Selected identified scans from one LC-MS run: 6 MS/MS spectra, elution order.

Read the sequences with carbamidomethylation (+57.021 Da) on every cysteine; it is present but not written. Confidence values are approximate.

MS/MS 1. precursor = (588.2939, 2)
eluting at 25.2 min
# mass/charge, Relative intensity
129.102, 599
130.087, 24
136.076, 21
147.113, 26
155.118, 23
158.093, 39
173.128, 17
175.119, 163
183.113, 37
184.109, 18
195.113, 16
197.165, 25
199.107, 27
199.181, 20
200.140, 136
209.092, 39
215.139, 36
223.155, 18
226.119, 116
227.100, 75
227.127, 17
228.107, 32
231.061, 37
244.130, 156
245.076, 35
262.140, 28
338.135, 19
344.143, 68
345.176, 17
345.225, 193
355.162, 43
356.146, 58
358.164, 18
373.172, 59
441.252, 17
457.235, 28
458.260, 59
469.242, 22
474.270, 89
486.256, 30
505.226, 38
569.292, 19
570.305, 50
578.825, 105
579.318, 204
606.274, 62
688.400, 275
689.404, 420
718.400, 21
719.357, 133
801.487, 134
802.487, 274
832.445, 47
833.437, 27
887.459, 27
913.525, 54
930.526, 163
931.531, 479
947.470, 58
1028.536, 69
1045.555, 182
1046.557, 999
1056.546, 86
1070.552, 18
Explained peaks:
  129.102 y1-H2O
  130.087 y1-NH3
  147.113 y1
  231.061 b2
  244.130 y2-H2O
  262.140 y2
  344.143 b3
  373.172 y3-H2O
  457.235 b4
  505.226 y5
  606.274 y6
  719.357 y7
  832.445 y8
Assignment: DDLILTGGEDK
Confidence in the match: probable
Mods: none | Calculated monoisotopic mass: 1174.5717 Da | Backbone bonds with an ion: 7 of 10 | Neutral mass: 1174.573 Da | Residues the ladder does not order: G7-E9

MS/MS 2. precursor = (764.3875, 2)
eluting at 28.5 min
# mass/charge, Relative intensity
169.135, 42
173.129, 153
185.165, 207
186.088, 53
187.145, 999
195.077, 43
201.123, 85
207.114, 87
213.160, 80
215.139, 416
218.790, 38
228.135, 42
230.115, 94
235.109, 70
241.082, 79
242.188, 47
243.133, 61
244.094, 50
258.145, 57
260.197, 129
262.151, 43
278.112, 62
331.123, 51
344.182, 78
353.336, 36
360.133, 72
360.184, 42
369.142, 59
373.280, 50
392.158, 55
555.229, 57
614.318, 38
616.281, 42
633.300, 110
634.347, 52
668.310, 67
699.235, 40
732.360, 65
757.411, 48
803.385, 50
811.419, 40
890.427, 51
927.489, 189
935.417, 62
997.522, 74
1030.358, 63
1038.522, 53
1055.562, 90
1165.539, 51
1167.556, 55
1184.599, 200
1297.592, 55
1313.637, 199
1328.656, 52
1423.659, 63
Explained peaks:
  187.145 a2
  215.139 b2
  242.188 y2-H2O
  243.133 internal LE
  260.197 y2
  278.112 internal YN
  344.182 b3
  373.280 y3
  392.158 internal YNN
  927.489 y7
  1038.522 y8-NH3
  1055.562 y8
  1167.556 y9-NH3
  1184.599 y9
  1313.637 y10
Assignment: TLEEQYNNYILK
Confidence in the match: confident
Mods: none | Calculated monoisotopic mass: 1526.7617 Da | Backbone bonds with an ion: 6 of 11 | Neutral mass: 1526.760 Da | Residues the ladder does not order: T1-L2, Y6-Y9, L11-K12

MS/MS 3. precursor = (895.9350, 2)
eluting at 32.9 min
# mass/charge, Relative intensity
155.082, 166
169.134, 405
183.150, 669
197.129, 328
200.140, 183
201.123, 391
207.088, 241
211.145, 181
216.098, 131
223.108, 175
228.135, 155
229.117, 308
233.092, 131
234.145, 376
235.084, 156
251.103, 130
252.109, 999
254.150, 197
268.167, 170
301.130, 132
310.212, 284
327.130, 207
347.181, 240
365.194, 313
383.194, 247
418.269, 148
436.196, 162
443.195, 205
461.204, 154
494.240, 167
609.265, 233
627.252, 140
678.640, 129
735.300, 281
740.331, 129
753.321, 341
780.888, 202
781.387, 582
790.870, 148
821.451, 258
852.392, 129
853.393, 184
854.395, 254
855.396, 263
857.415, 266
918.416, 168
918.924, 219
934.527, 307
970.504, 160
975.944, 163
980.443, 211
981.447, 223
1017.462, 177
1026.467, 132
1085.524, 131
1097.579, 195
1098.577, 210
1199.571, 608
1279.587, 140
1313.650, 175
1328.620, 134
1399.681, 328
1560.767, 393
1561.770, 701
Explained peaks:
  201.123 a2
  229.117 b2
  461.204 b4-H2O
  857.415 y6
  970.504 y7
  1085.524 y8
  1199.571 y9
  1399.681 y11
Assignment: EVYSINDINEYYIR
Confidence in the match: probable
Mods: none | Calculated monoisotopic mass: 1789.8523 Da | Backbone bonds with an ion: 6 of 13 | Neutral mass: 1789.855 Da | Residues the ladder does not order: E1-V2, S4-I5, N9-R14

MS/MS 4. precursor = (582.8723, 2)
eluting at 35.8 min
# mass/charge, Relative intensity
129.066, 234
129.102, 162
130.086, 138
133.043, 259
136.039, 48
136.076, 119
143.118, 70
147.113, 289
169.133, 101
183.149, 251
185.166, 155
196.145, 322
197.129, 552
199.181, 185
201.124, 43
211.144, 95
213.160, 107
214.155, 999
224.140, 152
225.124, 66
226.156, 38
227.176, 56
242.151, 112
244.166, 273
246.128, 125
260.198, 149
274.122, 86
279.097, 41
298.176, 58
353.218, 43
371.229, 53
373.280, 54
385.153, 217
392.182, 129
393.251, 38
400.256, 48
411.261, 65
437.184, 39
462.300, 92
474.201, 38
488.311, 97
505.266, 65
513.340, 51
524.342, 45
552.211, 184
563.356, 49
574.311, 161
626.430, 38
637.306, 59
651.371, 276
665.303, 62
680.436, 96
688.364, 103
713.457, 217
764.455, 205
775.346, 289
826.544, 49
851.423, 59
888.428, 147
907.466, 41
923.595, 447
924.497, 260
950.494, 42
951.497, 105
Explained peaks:
  129.102 y1-H2O
  130.086 y1-NH3
  147.113 y1
  214.155 a2
  224.140 b2-H2O
  225.124 b2-NH3
  226.156 y2-H2O
  242.151 b2
  244.166 y2
  298.176 internal PIS
  371.229 internal SIIG
  400.256 y4
  411.261 internal IPIS
  462.300 y9++
  513.340 y5
  524.342 internal PISII
  626.430 y6
  713.457 y7
  826.544 y8
  923.595 y9
Assignment: QIPISIIGVPK
Confidence in the match: confident
Mods: none | Calculated monoisotopic mass: 1163.7278 Da | Backbone bonds with an ion: 8 of 10 | Neutral mass: 1163.730 Da | Residues the ladder does not order: Q1-I2, G8-V9
Further peaks fit a co-eluting peptide: QICLYDIIK, charge 2, m/z 583.32; its peaks: y2 260.198, y3 373.280, y4 488.311, y5 651.371, y6 764.455

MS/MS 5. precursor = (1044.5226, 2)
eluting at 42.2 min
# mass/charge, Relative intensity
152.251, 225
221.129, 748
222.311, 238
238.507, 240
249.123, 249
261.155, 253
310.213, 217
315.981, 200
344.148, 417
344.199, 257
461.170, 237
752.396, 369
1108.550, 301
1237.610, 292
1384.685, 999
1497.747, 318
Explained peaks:
  221.129 a2
  249.123 b2
  261.155 y2
  344.199 y3-H2O
  461.170 b4-NH3
  752.396 y6
  1108.550 y9
  1237.610 y10
  1384.685 y11
  1497.747 y12
Assignment: TFNDLIFENEINYLTNK
Confidence in the match: probable
Mods: none | Calculated monoisotopic mass: 2087.0211 Da | Backbone bonds with an ion: 7 of 16 | Neutral mass: 2087.031 Da | Residues the ladder does not order: T1-F2, N3-L5, N9-I11, N12-T15, N16-K17

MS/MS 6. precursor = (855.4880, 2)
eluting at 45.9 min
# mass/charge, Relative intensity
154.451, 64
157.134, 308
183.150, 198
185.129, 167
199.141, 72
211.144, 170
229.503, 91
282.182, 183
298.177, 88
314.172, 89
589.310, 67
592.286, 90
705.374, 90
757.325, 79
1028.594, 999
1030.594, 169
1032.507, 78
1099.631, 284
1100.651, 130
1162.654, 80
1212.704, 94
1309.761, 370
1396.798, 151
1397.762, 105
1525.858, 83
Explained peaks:
  157.134 a2
  183.150 internal PL-CO
  185.129 b2
  211.144 internal PL
  282.182 internal PLA
  298.177 internal SPL
  314.172 b3
  592.286 y5
  705.374 y6
  1028.594 y9
  1099.631 y10
  1212.704 y11
  1309.761 y12
  1396.798 y13
  1525.858 y14
Assignment: AIESPLAPILIMATNR
Confidence in the match: confident
Mods: none | Calculated monoisotopic mass: 1708.9546 Da | Backbone bonds with an ion: 8 of 15 | Neutral mass: 1708.961 Da | Residues the ladder does not order: A1-I2, P8-L10, M12-R16

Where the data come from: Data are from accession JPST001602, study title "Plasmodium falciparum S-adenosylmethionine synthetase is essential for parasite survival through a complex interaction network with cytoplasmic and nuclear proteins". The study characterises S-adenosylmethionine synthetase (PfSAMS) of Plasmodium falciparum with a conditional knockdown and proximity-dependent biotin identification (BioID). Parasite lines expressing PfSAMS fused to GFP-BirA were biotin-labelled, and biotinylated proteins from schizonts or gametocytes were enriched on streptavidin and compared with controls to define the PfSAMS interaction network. Enzyme used for proteolysis: trypsin. Peptides were fragmented with HCD.